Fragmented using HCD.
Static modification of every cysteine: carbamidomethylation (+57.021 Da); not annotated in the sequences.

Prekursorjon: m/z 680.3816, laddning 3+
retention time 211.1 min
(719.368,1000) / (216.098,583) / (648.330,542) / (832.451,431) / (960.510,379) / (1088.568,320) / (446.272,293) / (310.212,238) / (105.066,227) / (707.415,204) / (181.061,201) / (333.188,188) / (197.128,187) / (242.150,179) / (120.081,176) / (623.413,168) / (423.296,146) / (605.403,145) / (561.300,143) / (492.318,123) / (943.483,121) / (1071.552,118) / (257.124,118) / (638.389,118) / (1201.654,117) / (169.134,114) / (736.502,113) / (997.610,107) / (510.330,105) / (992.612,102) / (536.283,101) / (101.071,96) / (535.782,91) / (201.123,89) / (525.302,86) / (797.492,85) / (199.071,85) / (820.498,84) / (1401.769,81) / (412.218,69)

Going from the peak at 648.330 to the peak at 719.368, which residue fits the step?
The spacing comes out at 71.038. That corresponds to alanine (A), residue mass 71.037.

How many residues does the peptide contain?
Number of residues: 19.

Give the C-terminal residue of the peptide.
Arginine, symbol R.

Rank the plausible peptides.
SQPVLLSLIQQLASDLGTR
Match confidence: probable, 90%

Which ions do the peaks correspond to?
imm(Q) = 101.071 | int(PV-CO) = 169.134 | int(PV) = 197.128 | b2-NH3 = 199.071 | int(LS) = 201.123 | b2 = 216.098 | int(IQ) = 242.150 | int(QQ) = 257.124 | int(PVL) = 310.212 | y3 = 333.188 | b4 = 412.218 | int(PVLL) = 423.296 | y4 = 446.272 | int(PVLLS) = 510.330 | b5 = 525.302 | y10-H2O++ = 535.782 | y10-H2O++ iso1 = 536.283 | y5 = 561.300 | int(PVLLSL) = 623.413 | b6 = 638.389 | y6 = 648.330 | b7-H2O = 707.415 | y7 = 719.368 | b8-H2O = 820.498 | y8 = 832.451 | y9-NH3 = 943.483 | y9 = 960.510 | y10-NH3 = 1071.552 | y10 = 1088.568 | y11 = 1201.654 | y13 = 1401.769

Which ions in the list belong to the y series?
y3, y4, y5, y6, y7, y8, y9, y10, y11 and y13.

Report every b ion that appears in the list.
b2, b4, b5 and b6.

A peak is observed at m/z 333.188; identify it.
That peak, m/z 333.188, is y3: the last 3 residues (GTR), charge 1+.